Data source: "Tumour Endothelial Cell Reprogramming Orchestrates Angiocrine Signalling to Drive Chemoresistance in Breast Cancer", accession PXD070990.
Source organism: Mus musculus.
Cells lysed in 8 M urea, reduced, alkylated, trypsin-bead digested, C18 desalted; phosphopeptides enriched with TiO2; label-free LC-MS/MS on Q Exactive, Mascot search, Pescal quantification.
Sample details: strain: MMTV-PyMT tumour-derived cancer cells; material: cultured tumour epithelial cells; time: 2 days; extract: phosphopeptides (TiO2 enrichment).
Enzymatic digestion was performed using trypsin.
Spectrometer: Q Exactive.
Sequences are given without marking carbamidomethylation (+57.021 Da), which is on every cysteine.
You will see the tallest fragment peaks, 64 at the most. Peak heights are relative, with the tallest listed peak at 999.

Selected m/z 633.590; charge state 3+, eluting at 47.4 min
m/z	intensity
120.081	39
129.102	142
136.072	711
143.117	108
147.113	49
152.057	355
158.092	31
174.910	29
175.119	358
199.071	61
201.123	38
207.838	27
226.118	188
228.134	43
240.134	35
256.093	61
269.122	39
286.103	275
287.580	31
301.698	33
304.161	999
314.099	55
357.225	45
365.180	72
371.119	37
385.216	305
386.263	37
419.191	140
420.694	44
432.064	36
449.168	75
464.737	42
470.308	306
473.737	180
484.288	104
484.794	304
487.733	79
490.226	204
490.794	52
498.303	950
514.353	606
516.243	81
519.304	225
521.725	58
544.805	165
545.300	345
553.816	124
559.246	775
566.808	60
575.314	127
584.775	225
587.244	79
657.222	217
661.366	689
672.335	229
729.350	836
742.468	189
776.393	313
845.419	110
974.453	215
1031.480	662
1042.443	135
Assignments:
| m/z | ion |
|---|---|
| 175.119 | y1+ |
| 304.161 | y2+ |
| 419.191 | y3+ |
| 490.226 | y4+ |
| 657.222 | y5+ |
| 385.216 | b3+ |
| 498.303 | b4+ |
| 661.366 | b5+ |
| 776.393 | b6+ |
| 158.092 | y1-NH3+ |
| 559.246 | y5-H3PO4+ |
| 672.335 | y6-H3PO4+ |
| 729.350 | y7-H3PO4+ |
| 365.180 | y7-H3PO4++ |
| 269.122 | b2-NH3+ |
| 845.419 | b7-H3PO4+ |
| 974.453 | b8-H3PO4+ |
| 487.733 | b8-H3PO4++ |
| 1031.480 | b9-H3PO4+ |
| 516.243 | b9-H3PO4++ |
| 357.225 | a3+ |
| 470.308 | a4+ |
Best hit: REVLYDS[+79.9663]EGLS[+79.9663]ADER
Reliability: confident, 99%
Formula: C72H117N21O35P2
Explained intensity: 58%
Backbone bonds with an ion: 9 of 14
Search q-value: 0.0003
Neutral mass: 1897.748 Da